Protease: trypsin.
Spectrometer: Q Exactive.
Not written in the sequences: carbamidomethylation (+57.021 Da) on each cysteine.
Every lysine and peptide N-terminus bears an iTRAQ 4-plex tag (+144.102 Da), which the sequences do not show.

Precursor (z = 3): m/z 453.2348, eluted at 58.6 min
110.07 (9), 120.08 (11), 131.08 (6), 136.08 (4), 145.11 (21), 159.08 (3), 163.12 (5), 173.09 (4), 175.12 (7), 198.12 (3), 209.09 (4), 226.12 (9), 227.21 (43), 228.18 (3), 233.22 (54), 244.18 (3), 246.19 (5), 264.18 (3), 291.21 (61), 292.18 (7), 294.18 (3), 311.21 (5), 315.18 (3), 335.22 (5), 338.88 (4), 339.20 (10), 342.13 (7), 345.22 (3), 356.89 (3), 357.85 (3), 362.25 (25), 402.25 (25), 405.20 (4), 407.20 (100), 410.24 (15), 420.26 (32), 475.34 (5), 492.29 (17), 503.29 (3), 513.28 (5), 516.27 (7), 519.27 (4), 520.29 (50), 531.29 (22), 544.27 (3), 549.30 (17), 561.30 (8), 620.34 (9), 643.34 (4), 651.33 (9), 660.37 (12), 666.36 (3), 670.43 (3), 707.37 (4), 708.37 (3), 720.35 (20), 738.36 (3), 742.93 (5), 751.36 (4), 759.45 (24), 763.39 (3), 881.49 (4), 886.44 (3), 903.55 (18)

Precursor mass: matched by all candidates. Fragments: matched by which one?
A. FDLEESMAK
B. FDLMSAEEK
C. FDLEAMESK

Chosen: B (FDLMSAEEK). Matched b and y fragment ions: 5 for A, 10 for B and 4 for C.

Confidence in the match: 99%
Ions assigned:
ion	m/z
immonium F	120.08
internal-SA-28	131.08
tag ion	145.11
internal-SA	159.08
a1	264.18
y1	291.21
b1	292.18
y2-18	402.25
b2	407.20
y2	420.26
a3	492.29
b3	520.29
y3-18	531.29
y3	549.30
y4	620.34
b4	651.33
y5	707.37
b5-18	720.35
b5	738.36